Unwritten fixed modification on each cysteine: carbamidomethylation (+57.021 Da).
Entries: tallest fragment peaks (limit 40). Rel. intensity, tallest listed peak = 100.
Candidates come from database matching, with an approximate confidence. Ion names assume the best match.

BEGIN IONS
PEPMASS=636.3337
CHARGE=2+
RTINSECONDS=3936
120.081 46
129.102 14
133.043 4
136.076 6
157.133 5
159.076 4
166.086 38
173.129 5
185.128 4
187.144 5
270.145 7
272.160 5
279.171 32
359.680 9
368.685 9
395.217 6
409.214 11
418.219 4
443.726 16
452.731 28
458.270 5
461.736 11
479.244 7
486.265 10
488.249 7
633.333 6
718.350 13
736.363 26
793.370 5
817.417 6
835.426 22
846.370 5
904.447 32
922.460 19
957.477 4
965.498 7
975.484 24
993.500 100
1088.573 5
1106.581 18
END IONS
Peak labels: 166.086: y(1)+; 279.171: y(2)+; 736.363: b(7)+; 368.685: b(7)++; 835.426: b(8)+; 418.219: b(8)++; 922.460: b(9)+; 461.736: b(9)++; 993.500: b(10)+; 1106.581: b(11)+; 718.350: b(7)-H2O+; 359.680: b(7)-H2O++; 817.417: b(8)-H2O+; 409.214: b(8)-H2O++; 904.447: b(9)-H2O+; 452.731: b(9)-H2O++; 975.484: b(10)-H2O+; 488.249: b(10)-H2O++; 1088.573: b(11)-H2O+; 965.498: a(10)+; 157.133: internal-AL-CO; 159.076: internal-SA; 185.128: internal-AL; 272.160: internal-SAL; 120.081: imm. F
Peptide call: KGSSFQTVSALF 85%
Chemical formula: C58H90N14O18 | Bonds covered: 5 of 11 | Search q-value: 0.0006 | Neutral mass: 1270.653 Da | Peptide ends: one end was not made by the enzyme | Residues the ladder does not order: K1-T7

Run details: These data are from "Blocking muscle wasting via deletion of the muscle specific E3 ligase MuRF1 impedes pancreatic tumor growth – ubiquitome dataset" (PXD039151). The sample was obtained from Mus musculus. Recorded for this sample: material: tibialis anterior muscle (pooled); extract: diGly (K-ε-GG) ubiquitin remnant peptide enrichment. Enzymatic digestion was performed using trypsin. Acquisition details: instrument Orbitrap Fusion Lumos, fragmentation HCD.